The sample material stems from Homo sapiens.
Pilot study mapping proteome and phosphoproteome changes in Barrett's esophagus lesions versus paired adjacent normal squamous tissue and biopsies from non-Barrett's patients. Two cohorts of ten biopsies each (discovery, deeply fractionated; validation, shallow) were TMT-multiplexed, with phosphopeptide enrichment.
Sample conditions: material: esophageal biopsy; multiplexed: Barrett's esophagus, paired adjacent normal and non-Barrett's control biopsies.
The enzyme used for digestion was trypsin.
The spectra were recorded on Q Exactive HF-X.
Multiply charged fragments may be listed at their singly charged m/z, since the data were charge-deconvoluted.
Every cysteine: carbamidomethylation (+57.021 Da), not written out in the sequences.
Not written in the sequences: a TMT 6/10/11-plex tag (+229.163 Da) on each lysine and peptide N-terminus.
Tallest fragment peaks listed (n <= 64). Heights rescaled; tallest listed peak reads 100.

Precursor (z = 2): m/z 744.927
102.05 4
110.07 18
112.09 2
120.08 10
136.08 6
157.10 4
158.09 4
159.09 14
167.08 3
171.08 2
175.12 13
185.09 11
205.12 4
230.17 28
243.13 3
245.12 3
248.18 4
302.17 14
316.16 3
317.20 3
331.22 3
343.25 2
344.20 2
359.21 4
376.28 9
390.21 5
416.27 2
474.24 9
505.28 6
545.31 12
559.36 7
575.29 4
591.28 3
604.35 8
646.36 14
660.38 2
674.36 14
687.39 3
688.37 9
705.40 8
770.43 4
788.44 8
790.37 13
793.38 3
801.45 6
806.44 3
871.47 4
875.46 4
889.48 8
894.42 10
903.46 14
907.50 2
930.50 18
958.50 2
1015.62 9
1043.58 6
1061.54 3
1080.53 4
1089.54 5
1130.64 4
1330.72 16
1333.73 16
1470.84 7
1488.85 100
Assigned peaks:
175.12	y1 +R
559.36	y5
1015.62	y9
1130.64	y10 +D
359.21	b1 +E
474.24	b2 +D
575.29	b3 +T
688.37	b4 +L
801.45	b5 +I
930.50	b6 +E
1043.58	b7 +I
158.09	y1-NH3
245.12	y2-NH3
316.16	y3-NH3
331.22	a1
660.38	a4
1488.85	precursor
102.05	imm. E
112.09	imm. R-NH3
230.17	intact tag
Candidate: EDTLIEILASR 0.99
Chemical formula: C62[13C]4H114N15[15N]O22 | Calculated mass: 1487.8398 Da | Bond coverage: 8 of 10 | From protein: Annexin A1 (ANXA1, P04083) | Stretches of unproven order: L8-S10